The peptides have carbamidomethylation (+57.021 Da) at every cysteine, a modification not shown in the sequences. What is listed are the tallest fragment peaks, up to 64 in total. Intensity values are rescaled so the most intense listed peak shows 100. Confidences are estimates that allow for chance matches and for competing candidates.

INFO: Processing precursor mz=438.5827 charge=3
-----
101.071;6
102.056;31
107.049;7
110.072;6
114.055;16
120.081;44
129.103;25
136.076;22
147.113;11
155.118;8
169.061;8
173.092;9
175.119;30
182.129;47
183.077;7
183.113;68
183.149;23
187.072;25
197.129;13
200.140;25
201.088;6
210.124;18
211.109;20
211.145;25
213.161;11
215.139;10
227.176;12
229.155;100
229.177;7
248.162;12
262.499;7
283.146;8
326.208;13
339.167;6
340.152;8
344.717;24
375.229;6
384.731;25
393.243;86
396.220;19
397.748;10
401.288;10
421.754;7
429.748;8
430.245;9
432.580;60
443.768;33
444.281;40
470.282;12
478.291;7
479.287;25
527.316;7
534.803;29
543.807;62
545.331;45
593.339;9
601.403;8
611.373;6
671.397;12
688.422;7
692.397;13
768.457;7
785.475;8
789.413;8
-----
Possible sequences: {"QVEATPPIFRR": "confident"}
Modified residues: none
Molecular formula: C59H96N18O16
Intensity explained: 51%
Backbone bonds with an ion: 8 of 10
Observed mass: 1312.726 Da
Cleavage: one end was not made by the enzyme
Fragment matches: 101.071 (a1), 102.056 (immonium E), 120.081 (immonium F), 173.092 (internal-AT), 175.119 (y1), 183.077 (internal-EA-H2O), 183.149 (internal-PI-CO), 200.140 (a2), 201.088 (internal-EA), 210.124 (b2-H2O), 211.109 (b2-NH3), 211.145 (internal-PI), 339.167 (b3-H2O), 340.152 (b3-NH3), 344.717 (y5^2), 384.731 (y6-NH3^2), 393.243 (y6^2), 432.580 (precursor-H2O^3), 443.768 (y7^2), 470.282 (y8-H2O^2), 478.291 (y3), 479.287 (y8^2), 534.803 (y9-H2O^2), 543.807 (y9^2), 593.339 (y10^2), 671.397 (y5-NH3), 688.422 (y5), 768.457 (y6-NH3), 785.475 (y6)

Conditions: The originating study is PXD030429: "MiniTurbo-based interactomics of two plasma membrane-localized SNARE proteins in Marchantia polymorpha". The sample under study is from Marchantia polymorpha. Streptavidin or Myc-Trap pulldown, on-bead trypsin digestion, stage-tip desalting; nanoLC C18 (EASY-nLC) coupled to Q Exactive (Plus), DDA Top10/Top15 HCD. Proteins were proteolysed with trypsin. Acquisition: HCD on Q Exactive.